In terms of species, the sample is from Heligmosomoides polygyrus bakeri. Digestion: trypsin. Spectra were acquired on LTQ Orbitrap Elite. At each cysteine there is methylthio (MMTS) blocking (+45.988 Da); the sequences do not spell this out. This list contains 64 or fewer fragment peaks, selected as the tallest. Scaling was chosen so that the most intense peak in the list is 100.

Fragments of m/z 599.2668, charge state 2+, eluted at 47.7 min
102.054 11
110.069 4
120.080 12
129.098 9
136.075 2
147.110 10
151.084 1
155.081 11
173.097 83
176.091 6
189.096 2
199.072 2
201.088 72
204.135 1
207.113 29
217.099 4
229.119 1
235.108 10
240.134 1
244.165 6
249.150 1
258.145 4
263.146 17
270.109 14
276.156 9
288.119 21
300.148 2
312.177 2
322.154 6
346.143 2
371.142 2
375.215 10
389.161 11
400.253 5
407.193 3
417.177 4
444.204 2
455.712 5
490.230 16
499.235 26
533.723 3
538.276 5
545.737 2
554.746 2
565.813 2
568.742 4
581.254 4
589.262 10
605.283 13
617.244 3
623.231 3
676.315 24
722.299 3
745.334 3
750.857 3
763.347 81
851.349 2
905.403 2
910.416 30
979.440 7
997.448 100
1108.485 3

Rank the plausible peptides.
AESFSADDVEK, probability 99%

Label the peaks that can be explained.
276.156 = y(2) | 605.283 = y(5) | 676.315 = y(6) | 763.347 = y(7) | 910.416 = y(8) | 455.712 = y(8)^2+ | 997.448 = y(9) | 201.088 = b(2) | 288.119 = b(3) | 258.145 = y(2)-H2O | 745.334 = y(7)-H2O | 979.440 = y(9)-H2O | 1108.485 = y(10)-H2O | 554.746 = y(10)-H2O^2+ | 270.109 = b(3)-H2O | 417.177 = b(4)-H2O | 207.113 = int SF-CO | 217.099 = int SF-H2O | 229.119 = int VE | 235.108 = int SF | 102.054 = immonium E | 120.080 = immonium F

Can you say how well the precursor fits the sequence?
Calc. m/z 599.2671, error -0.6 ppm.

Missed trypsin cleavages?
There are none.